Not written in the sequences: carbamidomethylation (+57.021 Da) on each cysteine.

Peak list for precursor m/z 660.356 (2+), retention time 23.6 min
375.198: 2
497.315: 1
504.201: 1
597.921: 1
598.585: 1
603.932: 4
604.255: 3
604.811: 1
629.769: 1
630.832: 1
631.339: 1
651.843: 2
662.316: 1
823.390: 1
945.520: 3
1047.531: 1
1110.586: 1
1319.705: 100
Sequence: RLVQYGLDEAR (uncertain)
Peak assignments: 1319.705 (precursor); 945.520 (b8); 651.843 (precursor-NH3++); 375.198 (y3); 497.315 (b4); 823.390 (y7)

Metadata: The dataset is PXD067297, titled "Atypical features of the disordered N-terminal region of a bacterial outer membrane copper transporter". The sample under study is from Caulobacter vibrioides NA1000. Sample conditions: strain: NA1000; medium: PYE. Cleavage enzyme: trypsin. Data acquired on timsTOF Pro.